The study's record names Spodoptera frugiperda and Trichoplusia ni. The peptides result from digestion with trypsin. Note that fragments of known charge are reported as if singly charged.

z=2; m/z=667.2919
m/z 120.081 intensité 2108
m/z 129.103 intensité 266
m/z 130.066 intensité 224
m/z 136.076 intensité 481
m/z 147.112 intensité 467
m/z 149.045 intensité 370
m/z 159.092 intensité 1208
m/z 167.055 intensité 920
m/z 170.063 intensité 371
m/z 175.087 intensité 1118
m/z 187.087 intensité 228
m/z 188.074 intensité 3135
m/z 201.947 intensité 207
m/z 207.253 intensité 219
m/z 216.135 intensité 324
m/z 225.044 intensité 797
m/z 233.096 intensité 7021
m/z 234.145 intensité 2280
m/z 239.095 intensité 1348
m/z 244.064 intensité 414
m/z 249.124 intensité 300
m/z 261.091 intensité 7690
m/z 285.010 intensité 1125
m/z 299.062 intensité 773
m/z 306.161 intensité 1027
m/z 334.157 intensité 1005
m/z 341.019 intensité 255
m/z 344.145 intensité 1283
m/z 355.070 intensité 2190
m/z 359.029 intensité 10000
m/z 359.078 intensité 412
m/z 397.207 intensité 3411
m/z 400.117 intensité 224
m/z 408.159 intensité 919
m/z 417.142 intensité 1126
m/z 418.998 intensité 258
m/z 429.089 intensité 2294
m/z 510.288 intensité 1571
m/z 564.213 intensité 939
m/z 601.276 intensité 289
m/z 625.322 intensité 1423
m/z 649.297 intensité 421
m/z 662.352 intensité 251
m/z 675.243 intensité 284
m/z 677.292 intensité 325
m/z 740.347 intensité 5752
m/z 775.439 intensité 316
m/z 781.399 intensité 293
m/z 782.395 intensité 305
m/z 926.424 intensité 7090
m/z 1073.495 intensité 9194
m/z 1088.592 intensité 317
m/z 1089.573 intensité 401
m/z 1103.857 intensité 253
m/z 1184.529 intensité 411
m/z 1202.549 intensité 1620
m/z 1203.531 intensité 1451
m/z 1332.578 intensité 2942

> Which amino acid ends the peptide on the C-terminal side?
Lysine, K.

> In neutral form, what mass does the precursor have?
That works out to 1332.569 Da: (m/z − 1.00728) × 2.

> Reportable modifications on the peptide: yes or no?
No.

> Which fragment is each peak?
147.11 → y1 +K
234.15 → y2 +S
397.21 → y3 +Y
510.29 → y4 +L
625.32 → y5 +D
740.35 → y6 +D
926.42 → y7 +W
1073.50 → y8 +F
1202.55 → y9 +E
261.09 → b2 +ME
408.16 → b3 +F
129.10 → y1-H2O
216.14 → y2-H2O
1184.53 → y9-H2O
233.10 → a2
306.16 → int. FW-CO
334.16 → int. FW
344.15 → int. DDL
417.14 → int. WDD
564.21 → int. FWDD
120.08 → Imm-F
136.08 → Imm-Y
159.09 → Imm-W

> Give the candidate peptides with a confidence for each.
1. MEFWDDLYSK (prob. 0.99)